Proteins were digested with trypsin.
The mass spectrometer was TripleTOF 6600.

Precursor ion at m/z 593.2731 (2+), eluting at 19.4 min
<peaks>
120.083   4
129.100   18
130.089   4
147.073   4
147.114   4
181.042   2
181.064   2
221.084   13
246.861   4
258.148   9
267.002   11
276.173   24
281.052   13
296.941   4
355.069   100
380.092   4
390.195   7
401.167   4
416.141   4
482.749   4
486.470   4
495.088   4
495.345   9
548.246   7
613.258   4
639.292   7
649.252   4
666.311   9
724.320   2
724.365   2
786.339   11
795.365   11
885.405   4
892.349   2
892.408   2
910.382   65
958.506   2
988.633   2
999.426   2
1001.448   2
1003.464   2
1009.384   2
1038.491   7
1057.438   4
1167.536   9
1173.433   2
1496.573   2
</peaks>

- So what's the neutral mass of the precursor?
  The value is 1184.532 Da, the product of (m/z − 1.00728) and 2.

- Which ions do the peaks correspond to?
  y1 147.114 | y3 390.195 | y5 666.311 | y6 795.365 | y8 1038.491 | b2 276.173 | b7 910.382 | y1-NH3 130.089 | y2-H2O 258.148 | immonium F 120.083

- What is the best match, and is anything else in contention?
  FKDEFENEK (99%)

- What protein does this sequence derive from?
  26S proteasome non-ATPase regulatory subunit 12 A like (CEY00_Acc10598, A0A2R6R6A2), residues 313 to 321.

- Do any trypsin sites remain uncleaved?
  Missed cleavages: 1; C-terminal to K2.